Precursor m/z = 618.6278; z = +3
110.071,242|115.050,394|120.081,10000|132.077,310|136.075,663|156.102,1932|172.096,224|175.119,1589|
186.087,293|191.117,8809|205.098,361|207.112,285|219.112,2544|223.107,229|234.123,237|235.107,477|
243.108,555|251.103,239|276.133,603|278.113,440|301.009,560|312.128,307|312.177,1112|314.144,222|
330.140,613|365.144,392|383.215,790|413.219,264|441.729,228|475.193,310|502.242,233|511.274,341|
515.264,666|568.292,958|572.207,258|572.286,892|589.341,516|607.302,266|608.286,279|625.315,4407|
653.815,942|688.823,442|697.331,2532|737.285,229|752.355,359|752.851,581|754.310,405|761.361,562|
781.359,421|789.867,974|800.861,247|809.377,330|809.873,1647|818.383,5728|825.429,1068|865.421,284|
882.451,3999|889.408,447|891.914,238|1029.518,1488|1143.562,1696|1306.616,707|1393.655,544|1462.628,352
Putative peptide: AFGGQSYNFGK(+72.02)GGQAHR, probability 0.90
PTMs: lactylation on K11; Elemental formula: C81H116N26O25; Calculated mass: 1852.8605 Da; Error: +0.6 ppm; Residues whose order the peaks leave open: none
Annotation: imm. H 110.071, GG internal 115.050, imm. F 120.081, imm. Y 136.075, y1 175.119, GQ internal 186.087, a2 191.117, FG internal 205.098, b2 219.112, SY-CO internal 223.107, GGQ internal 243.108, SY internal 251.103, b3 276.133, YN internal 278.113, y2 312.177, GGQA internal 314.144, GGQS internal 330.140, SYN internal 365.144, y3 383.215, y7(2+) 413.219, y8(2+) 441.729, y4 511.274, y9(2+) 515.264, y5 568.292, y10(2+) 572.286, y6-NH3 608.286, y6 625.315, y11(2+) 653.815, y12-NH3(2+) 688.823, y12(2+) 697.331, y13-H2O(2+) 752.355, y13-NH3(2+) 752.851, y13(2+) 761.361, y14-NH3(2+) 781.359, y14(2+) 789.867, y15-H2O(2+) 809.377, y15-NH3(2+) 809.873, y15(2+) 818.383, y7 825.429, y8-NH3 865.421, y8 882.451, y16(2+) 891.914, y9 1029.518, y10 1143.562, y11 1306.616, y12 1393.655

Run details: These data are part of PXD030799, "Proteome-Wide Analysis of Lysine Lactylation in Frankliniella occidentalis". The origin of the sample is Frankliniella sp. BIOUG14947-G11. The sample: material: whole insect; extract: anti-lactyllysine immunoaffinity enrichment. Protease for the digest: trypsin. For these measurements the instrument was Q Exactive HF and fragmentation was done by HCD.